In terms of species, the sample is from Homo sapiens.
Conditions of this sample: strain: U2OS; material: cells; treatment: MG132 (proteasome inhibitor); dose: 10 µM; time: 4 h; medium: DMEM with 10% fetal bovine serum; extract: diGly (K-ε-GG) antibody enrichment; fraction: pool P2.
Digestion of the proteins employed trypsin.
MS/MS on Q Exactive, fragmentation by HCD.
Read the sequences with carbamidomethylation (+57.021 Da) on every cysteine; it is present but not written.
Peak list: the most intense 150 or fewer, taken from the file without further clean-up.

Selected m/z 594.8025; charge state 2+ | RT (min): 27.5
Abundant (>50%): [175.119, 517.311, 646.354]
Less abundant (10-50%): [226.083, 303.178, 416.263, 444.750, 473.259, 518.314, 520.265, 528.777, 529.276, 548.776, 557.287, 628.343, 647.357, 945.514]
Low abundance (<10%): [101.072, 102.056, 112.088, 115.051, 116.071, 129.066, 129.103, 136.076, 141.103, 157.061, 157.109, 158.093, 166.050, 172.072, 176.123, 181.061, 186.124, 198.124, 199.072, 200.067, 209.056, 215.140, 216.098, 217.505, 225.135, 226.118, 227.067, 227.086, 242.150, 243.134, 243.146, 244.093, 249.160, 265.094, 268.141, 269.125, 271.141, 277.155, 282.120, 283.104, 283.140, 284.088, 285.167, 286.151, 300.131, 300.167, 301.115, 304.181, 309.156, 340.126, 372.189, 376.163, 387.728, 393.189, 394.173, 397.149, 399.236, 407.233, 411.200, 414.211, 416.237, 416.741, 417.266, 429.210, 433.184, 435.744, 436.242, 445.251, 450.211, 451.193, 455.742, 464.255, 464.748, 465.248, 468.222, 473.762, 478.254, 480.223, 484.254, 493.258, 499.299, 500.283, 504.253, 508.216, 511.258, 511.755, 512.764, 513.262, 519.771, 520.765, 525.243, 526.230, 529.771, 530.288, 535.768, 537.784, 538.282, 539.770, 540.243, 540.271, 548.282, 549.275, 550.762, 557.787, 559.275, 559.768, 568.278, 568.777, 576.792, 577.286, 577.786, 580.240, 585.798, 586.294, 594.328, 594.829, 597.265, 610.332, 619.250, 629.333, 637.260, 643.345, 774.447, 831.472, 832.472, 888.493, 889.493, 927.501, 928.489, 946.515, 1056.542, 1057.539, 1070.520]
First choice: ENGK[GG]ETLQR
Chance of being right: 0.99
Runners-up: n/a
Mods: a diglycine remnant of ubiquitin on K4
Calculated mass: 1187.5895 Da
Precursor error: +0.8 ppm
Bond coverage: 8 of 8
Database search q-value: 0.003
Precursor neutral mass: 1187.590 Da
Peptide ends: one end was not made by the enzyme
Order not fixed by the main ion series: none
Fragment ions: 646.354 -> y5; 517.311 -> y4; 175.119 -> y1; 303.178 -> y2; 416.263 -> y3; 945.514 -> y7; 226.083 -> b2-H2O; 647.357 -> y5 13C; 628.343 -> y5-H2O; 444.750 -> y6 2+; 473.259 -> y7 2+; 518.314 -> y4 13C; 283.104 -> b3-H2O; 286.151 -> y2-NH3; 102.056 -> a1; 585.798 -> prec-H2O 2+; 888.493 -> y6; 946.515 -> y7 13C; 244.093 -> b2; 525.243 -> b4-H2O; 300.167 -> internal GK[GG]; 473.762 -> y7 2+ 13C; 586.294 -> prec-H2O 2+ 13C; 215.140 -> internal TL; 435.744 -> y6-H2O 2+; 429.210 -> internal GK[GG]E; 629.333 -> y5-NH3; 464.748 -> y7-NH3 2+; 227.067 -> b2-NH3; 216.098 -> a2; 417.266 -> y3 13C; 500.283 -> y4-NH3; 399.236 -> y3-NH3; 411.200 -> internal GK[GG]E-H2O; 112.088 -> imm(R-NH3); 445.251 -> y6 2+ 13C; 158.093 -> y1-NH3; 304.181 -> y2 13C; 530.288 -> y8 2+; 372.189 -> internal K[GG]E; 499.299 -> y4-H2O; 464.255 -> y7-H2O 2+; 285.167 -> y2-H2O; 465.248 -> y7-NH3 2+ 13C; 928.489 -> y7-NH3; 889.493 -> y6 13C; 172.072 -> internal NG; 301.115 -> b3; 414.211 -> internal NGK[GG]; 101.072 -> imm(Q); 284.088 -> b3-NH3; 227.086 -> b2-H2O 13C; 526.230 -> b4-NH3; 242.150 -> internal LQ; 176.123 -> y1 13C; 157.109 -> y1-H2O; 927.501 -> y7-H2O; 436.242 -> y6-H2O 2+ 13C